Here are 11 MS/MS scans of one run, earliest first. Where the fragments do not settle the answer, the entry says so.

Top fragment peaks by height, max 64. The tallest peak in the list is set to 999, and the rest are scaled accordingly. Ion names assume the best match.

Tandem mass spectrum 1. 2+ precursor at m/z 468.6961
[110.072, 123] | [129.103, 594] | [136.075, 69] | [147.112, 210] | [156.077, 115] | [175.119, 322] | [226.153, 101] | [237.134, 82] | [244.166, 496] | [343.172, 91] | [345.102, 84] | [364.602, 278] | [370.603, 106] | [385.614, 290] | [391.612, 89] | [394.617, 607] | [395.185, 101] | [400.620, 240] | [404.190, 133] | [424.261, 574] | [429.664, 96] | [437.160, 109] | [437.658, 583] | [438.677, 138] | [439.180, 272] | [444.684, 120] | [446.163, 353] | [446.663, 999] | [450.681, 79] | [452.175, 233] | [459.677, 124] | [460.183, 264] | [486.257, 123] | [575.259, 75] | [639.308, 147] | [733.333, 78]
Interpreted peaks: -
Possible identities: not identified

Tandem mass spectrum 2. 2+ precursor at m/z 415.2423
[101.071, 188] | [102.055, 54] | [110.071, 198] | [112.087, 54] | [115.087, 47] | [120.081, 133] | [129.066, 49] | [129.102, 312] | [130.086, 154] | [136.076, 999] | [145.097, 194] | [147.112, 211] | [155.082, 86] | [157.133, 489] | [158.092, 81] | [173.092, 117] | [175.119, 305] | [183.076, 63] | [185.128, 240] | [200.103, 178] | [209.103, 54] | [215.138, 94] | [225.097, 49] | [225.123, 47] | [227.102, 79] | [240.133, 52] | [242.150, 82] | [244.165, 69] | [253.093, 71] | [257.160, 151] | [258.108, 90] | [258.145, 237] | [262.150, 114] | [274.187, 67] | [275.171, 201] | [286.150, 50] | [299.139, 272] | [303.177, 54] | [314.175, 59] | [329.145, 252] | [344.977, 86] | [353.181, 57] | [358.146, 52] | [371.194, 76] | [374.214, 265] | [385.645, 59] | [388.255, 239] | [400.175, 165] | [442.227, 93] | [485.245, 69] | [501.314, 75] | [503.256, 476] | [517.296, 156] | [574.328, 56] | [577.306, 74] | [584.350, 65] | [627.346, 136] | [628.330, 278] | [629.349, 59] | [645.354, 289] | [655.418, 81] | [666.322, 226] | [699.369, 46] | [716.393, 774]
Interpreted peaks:
- y6, 716.393
- a2, 157.133
- y1-18, 129.102
- y5, 645.354
- y5-17, 628.330
- internal AQE, 329.145
- b2, 185.128
- y3, 388.255
- y2-17, 258.145
- y1, 147.112
- y2, 275.171
- imm(Q), 101.071
- y4, 517.296
- y1-17, 130.086
- y2-18, 257.160
- y5-18, 627.346
- b4, 442.227
- internal QEI, 371.194
- y5-18(2+), 314.175
- internal QEI-18, 353.181
- imm(E), 102.055
- y6-17, 699.369
Possible identities:
* IAQEIQK (confidence 0.98)
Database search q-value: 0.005; Order not shown by the fragments: none

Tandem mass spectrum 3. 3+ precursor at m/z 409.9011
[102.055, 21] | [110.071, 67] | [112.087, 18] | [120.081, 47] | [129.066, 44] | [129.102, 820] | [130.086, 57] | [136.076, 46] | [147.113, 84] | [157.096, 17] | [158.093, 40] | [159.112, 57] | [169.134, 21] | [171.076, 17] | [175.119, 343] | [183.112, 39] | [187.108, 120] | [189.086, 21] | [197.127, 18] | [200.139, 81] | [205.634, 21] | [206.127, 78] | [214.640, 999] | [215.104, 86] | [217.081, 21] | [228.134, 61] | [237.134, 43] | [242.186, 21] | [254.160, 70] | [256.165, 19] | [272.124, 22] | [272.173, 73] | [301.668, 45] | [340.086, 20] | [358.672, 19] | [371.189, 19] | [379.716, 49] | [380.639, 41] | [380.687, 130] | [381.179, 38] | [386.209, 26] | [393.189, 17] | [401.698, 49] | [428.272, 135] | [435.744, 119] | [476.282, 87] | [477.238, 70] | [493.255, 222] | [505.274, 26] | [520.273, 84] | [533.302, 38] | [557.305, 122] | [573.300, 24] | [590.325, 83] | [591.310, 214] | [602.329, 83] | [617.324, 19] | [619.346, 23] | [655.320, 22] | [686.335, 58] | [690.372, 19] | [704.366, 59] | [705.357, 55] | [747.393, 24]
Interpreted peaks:
- y3(2+), 214.640
- y1, 175.119
- y8(2+), 493.255
- y3, 428.272
- y9(2+), 557.305
- y7(2+), 435.744
- y3-17(2+), 206.127
- y1-17, 158.093
- y6(2+), 386.209
- y5-17, 655.320
- b2, 242.186
- imm(E), 102.055
- imm(R-17), 112.087
Possible identities:
* IKDVVEDPRR via the M+1 peak (confidence 0.90)
Order not shown by the fragments: V5-D7, P8-R9

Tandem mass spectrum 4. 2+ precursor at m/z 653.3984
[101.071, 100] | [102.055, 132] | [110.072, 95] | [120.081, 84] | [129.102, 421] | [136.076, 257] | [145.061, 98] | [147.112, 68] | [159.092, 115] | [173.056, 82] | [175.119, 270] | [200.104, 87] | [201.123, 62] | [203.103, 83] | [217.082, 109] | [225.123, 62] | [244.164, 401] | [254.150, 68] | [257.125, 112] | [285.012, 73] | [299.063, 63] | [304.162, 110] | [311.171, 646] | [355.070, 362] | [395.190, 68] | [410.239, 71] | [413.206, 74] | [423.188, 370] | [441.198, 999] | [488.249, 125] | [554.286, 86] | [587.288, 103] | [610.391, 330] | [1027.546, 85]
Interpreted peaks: -
Possible identities: unassigned

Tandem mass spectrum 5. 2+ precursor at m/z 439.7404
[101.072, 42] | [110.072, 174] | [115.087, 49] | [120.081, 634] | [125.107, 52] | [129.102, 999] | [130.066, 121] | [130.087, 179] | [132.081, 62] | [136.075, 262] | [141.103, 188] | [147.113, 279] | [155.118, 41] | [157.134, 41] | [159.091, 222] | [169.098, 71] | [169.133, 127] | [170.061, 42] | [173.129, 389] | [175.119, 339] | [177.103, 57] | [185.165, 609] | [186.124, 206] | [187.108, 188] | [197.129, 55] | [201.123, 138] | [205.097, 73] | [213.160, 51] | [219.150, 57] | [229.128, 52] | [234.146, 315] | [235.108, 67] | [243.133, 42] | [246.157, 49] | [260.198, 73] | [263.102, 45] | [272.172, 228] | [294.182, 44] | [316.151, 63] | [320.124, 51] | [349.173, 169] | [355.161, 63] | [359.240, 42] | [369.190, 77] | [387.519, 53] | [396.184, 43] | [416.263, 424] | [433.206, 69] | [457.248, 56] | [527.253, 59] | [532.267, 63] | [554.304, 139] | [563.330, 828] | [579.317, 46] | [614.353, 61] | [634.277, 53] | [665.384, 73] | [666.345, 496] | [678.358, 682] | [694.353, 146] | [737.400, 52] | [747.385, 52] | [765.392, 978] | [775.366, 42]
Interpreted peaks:
- y7, 765.392
- y5, 563.330
- y6, 678.358
- imm(F), 120.081
- y4, 416.263
- a2, 173.129
- y1, 175.119
- b2, 201.123
- internal FG, 205.097
- internal DFGL, 433.206
- internal DF-28, 235.108
- b3, 316.151
- internal FG-28, 177.103
- y2-17, 229.128
- y7-18, 747.385
- internal DFG, 320.124
- y2, 246.157
- internal DF, 263.102
- y3, 359.240
Possible identities:
* LSDFGLAR (confidence 0.90)
Order not shown by the fragments: none

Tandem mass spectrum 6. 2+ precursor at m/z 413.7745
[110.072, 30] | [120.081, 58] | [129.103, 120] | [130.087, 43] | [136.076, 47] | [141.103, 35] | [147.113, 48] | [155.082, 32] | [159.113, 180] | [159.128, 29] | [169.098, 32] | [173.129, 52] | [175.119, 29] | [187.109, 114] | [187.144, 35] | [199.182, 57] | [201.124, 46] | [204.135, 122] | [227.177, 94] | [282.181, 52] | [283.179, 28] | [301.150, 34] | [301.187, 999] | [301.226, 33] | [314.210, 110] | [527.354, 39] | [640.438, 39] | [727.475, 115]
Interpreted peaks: -
Possible identities: unidentified

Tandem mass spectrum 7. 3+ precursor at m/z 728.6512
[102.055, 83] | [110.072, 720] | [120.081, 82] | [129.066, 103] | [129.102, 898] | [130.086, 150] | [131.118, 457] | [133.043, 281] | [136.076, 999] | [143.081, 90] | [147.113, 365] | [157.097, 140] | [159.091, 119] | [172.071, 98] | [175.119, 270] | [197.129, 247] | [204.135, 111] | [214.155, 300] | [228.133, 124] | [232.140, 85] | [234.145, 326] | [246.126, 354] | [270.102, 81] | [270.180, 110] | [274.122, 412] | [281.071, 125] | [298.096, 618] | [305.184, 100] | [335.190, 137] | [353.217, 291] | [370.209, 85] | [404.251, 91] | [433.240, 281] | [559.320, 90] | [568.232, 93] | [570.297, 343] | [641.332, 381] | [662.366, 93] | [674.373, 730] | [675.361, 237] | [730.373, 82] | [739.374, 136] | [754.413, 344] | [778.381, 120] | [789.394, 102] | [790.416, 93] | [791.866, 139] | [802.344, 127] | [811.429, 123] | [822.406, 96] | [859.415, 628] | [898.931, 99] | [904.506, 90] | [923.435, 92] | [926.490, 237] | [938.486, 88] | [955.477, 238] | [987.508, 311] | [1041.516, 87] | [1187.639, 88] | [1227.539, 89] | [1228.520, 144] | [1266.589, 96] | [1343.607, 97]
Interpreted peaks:
- y1-18, 129.102
- y6, 674.373
- imm(H), 110.072
- b2, 298.096
- y1, 147.113
- y2, 234.145
- a1, 133.043
- y1-17, 130.086
- y3, 335.190
- y7, 811.429
- imm(W), 159.091
- y11, 1343.607
- b5, 568.232
- imm(E), 102.055
- a2, 270.102
Possible identities:
* C[Carbamidomethyl]HNGVC[Carbamidomethyl]IGC[Carbamidomethyl]EWHPLETSK (confidence 0.90)
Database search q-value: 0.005; Order not shown by the fragments: C1-H2, N3-V5, C6-I7, G8-W11, P13-E15

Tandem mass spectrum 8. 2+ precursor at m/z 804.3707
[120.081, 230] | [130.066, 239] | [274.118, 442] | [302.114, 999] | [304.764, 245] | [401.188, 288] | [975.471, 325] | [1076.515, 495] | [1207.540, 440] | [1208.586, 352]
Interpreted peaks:
- b2, 302.114
- y9, 1076.515
- a2, 274.118
- y10, 1207.540
- y8, 975.471
- b3, 401.188
Possible identities:
* DWVMTC[Carbamidomethyl]EALNNVR (confidence 0.90)
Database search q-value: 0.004; Order not shown by the fragments: D1-W2, C6-R13

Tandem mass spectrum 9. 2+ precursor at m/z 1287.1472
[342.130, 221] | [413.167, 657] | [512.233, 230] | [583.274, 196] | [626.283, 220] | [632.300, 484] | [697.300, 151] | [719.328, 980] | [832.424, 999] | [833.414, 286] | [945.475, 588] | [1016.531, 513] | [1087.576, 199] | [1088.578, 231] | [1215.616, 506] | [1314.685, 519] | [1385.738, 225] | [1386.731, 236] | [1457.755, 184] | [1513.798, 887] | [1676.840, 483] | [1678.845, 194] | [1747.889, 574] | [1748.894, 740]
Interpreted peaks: -
Possible identities: unidentified

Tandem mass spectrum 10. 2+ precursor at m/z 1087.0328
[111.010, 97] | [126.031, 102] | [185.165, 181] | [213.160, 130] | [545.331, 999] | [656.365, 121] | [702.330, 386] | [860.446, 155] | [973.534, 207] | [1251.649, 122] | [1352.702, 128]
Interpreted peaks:
- y5, 545.331
- y8, 973.534
- a2, 185.165
- y7, 860.446
- b2, 213.160
- y11, 1352.702
- y10, 1251.649
- y6-18, 656.365
Possible identities:
* LVSGSDDFTMFLWEPTISK (confidence 0.90)
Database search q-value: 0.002; Order not shown by the fragments: L1-V2, S3-F8, M10-F11, W13-E14, P15-K19

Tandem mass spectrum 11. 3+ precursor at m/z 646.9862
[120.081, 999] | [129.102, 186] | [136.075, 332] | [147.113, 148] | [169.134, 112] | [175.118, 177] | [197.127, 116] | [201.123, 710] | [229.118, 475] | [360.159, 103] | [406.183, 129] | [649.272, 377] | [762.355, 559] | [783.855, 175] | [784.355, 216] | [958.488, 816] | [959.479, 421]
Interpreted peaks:
- imm(F), 120.081
- a2, 201.123
- y6, 762.355
- b2, 229.118
- y5, 649.272
- y1, 175.118
- y3, 406.183
- internal PV, 197.127
- internal PV-28, 169.134
- internal VEM, 360.159
Possible identities:
* DIVEMVFFPVINEAC[Carbamidomethyl]R (confidence 0.90)
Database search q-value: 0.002; Order not shown by the fragments: D1-I2, V3-V10, N12-E13, A14-C15

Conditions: The sample was digested using trypsin. MS/MS acquired on Q Exactive.